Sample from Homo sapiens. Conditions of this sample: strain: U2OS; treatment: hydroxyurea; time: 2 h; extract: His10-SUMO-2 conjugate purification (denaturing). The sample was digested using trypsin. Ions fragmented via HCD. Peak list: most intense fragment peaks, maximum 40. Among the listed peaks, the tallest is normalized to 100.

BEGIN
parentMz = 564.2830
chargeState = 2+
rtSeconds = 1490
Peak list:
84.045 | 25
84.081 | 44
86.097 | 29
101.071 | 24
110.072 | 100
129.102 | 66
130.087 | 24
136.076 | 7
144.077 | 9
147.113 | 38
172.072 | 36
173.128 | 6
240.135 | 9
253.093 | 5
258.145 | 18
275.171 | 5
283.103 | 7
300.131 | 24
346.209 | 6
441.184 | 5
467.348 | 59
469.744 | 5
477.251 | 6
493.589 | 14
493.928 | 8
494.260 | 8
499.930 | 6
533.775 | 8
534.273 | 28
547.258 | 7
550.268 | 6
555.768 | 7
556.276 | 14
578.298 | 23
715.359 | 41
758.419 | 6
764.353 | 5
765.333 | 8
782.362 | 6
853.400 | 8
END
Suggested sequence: [+43.0058]-QQLHTMAQK
Confidence: very likely, 90%
PTMs: carbamylation on the N-terminus
Mass error: -3.4 ppm
Bonds covered: 8 of 8
Protein: Histone deacetylase complex subunit SAP130 (SAP130, Q9H0E3)
Residues: 358-366
Neutral mass: 1126.551 Da
Order not shown by the fragments: none
Peak annotations: 147.113 [y1 +K] | 275.171 [y2 +Q] | 346.209 [y3 +A] | 477.251 [y4 +M] | 578.298 [y5 +T] | 715.359 [y6 +H] | 172.072 [b1 +[+43.0058]-Q] | 300.131 [b2 +Q] | 550.268 [b4 +LH] | 782.362 [b6 +TM] | 853.400 [b7 +A] | 129.102 [y1-H2O] | 130.087 [y1-NH3] | 258.145 [y2-NH3] | 469.744 [y8-H2O++] | 283.103 [b2-NH3] | 764.353 [b6-H2O] | 765.333 [b6-NH3] | 144.077 [a1] | 555.768 [precursor-NH3++] | 84.045 [Imm-Q-NH3] | 84.081 [Imm-K-NH3] | 86.097 [Imm-L/I] | 101.071 [Imm-Q] | 110.072 [Imm-H]